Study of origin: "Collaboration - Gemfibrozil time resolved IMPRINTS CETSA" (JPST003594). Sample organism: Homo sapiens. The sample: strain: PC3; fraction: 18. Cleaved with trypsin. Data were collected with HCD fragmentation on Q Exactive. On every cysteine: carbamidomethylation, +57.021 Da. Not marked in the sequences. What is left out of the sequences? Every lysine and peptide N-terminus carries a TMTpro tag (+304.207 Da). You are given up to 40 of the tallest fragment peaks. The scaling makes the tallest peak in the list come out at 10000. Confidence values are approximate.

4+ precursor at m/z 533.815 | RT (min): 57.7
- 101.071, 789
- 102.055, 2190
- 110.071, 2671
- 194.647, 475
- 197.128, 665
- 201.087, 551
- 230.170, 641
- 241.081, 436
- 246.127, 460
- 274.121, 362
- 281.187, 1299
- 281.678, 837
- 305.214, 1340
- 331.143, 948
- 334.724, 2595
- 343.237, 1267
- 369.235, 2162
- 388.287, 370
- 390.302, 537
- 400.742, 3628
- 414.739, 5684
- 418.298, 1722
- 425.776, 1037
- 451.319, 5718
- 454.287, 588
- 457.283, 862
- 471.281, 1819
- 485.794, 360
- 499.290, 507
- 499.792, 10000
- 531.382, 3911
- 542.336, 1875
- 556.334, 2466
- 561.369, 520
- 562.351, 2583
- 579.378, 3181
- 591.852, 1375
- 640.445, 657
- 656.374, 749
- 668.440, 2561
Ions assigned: 101.071 [Imm-Q] | 102.055 [Imm-E] | 110.071 [Imm-H] | 201.087 [int. AE] | 246.127 [int. CL-CO] | 274.121 [int. CL] | 281.678 [y2-NH3++] | 305.214 [intact tag] | 331.143 [int. CLG] | 334.724 [b3++] | 390.302 [a1] | 414.739 [b4++] | 418.298 [b1] | 451.319 [y1] | 471.281 [b5++] | 499.792 [b6++] | 531.382 [b2] | 556.334 [b7++] | 561.369 [y2-H2O] | 562.351 [y2-NH3] | 579.378 [y2] | 591.852 [b8++] | 640.445 [a3] | 656.374 [b9++] | 668.440 [b3]
Plausible peptides:
1. ILHCLGLAEEIQK | 99%
Modified residues: only the fixed ones | Chemical formula: C83[13C]14H164N20[15N]4O26S | Species: Homo sapiens | Residues whose order the peaks leave open: E10-I11